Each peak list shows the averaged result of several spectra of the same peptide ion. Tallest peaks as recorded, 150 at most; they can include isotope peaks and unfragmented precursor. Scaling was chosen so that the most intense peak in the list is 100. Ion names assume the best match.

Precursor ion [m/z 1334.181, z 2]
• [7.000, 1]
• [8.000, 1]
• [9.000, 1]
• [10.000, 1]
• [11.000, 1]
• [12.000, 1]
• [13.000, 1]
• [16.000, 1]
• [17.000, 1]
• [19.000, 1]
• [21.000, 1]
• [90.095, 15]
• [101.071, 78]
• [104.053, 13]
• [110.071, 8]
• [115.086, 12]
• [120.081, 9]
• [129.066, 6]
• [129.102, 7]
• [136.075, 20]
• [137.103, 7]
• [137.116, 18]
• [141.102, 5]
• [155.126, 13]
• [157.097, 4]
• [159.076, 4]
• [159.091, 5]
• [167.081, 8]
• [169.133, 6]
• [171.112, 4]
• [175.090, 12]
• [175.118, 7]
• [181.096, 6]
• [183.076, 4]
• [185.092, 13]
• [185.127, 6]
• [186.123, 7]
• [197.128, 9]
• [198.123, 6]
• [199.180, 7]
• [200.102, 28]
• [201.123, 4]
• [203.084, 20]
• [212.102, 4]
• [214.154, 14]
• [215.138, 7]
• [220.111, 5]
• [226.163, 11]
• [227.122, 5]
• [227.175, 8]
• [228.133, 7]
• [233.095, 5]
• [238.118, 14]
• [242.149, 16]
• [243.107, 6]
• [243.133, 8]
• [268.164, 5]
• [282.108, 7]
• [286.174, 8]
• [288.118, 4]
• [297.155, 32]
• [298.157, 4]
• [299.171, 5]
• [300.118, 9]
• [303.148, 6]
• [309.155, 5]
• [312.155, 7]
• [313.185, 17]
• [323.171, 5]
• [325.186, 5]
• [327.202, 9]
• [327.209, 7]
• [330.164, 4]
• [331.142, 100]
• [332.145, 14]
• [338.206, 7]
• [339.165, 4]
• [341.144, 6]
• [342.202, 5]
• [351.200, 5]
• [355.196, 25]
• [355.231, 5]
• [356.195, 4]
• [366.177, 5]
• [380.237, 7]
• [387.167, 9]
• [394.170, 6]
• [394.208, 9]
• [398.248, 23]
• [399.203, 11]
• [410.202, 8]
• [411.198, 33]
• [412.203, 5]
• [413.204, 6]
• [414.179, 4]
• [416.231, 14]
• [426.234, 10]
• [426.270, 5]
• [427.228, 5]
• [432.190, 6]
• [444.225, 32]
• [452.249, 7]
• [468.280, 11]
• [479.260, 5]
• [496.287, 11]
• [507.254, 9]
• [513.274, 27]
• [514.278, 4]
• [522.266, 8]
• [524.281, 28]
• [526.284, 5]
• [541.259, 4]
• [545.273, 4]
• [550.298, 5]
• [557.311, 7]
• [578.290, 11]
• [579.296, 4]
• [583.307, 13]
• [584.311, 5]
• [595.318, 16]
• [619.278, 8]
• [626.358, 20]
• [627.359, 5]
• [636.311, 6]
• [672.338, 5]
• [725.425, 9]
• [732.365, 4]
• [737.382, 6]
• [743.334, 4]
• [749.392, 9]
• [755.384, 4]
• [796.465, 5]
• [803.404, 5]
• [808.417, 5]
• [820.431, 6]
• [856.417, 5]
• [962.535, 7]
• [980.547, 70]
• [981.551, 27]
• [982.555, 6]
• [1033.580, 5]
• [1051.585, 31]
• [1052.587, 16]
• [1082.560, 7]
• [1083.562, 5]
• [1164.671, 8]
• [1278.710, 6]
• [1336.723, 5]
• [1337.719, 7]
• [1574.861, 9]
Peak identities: 203.084 -> b2 | 331.142 -> b3 | 444.225 -> b4 | 557.311 -> b5 | 672.338 -> b6 | 201.123 -> y2-H2O | 856.417 -> b8-H2O | 175.090 -> a2 | 303.148 -> a3 | 416.231 -> a4 | 101.071 -> imm(Q) | 104.053 -> imm(M) | 332.145 -> b3+i
Potential peptides: {"MAQILDTTPQ[Deamidated]PAQNIAPSAVIDATAK[Deamidated]": 0.20, "MAQILDTTPQPAQN[Deamidated]IAPSAVIDATAK[Deamidated]": 0.20, "MAQILDTTPQPAQ[Deamidated]NIAPSAVIDATAK[Deamidated]": 0.20}
Same sequence; the site is what is uncertain.

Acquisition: The sample material stems from Escherichia coli. Precursors were fragmented using HCD.